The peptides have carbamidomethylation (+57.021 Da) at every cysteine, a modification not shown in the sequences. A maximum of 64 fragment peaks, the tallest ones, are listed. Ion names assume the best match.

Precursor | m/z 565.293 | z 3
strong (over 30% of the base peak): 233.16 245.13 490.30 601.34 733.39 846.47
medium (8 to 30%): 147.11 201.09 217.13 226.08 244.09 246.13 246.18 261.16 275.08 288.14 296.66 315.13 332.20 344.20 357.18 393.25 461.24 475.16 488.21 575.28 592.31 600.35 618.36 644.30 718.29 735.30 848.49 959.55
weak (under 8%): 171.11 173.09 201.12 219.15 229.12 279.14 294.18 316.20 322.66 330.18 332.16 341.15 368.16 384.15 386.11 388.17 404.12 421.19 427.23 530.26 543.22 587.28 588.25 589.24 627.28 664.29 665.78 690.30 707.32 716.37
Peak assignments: 147.11 (y1), 173.09 (int AE-CO), 201.09 (int AE), 201.12 (int LD-CO), 217.13 (int PF-CO), 226.08 (int EN-H2O), 229.12 (int LD), 233.16 (a2), 244.09 (int EN), 245.13 (int PF), 246.18 (y2), 261.16 (b2), 275.08 (int NC), 315.13 (int AEN), 332.20 (b3), 341.15 (int DQP), 344.20 (int PFV), 357.18 (int LDQ), 386.11 (int ENC-H2O), 388.17 (int NCL), 393.25 (y3), 404.12 (int ENC), 461.24 (b4), 475.16 (int AENC), 488.21 (int DQPF), 490.30 (y4), 575.28 (b5), 601.34 (y5-NH3), 618.36 (y5), 718.29 (b6-NH3), 733.39 (y6), 846.47 (y7), 959.55 (y8)
Peptide: FLAENCLLDQPFVK [99%]
Molecular formula: C78H120N18O22S; Calculated monoisotopic mass: 1692.8545 Da; Bond coverage: 12 of 13; From protein: Elongation factor Ts (tsf, P61331); Organism: Bdellovibrio bacteriovorus; Neutral mass: 1692.857 Da; Order taken from the database: F1-L2

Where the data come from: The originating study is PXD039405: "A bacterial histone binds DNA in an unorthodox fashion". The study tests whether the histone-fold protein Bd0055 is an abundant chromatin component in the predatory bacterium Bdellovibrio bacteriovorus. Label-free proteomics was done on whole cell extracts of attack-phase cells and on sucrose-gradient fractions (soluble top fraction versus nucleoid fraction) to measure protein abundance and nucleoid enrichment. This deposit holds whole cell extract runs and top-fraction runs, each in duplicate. Conditions of this sample: organism: Bdellovibrio bacteriovorus; material: cells; extract: whole cell extract; method: Q Exactive, HCD, 120 min gradient. The protease here was trypsin. MS2 fragmentation method: HCD.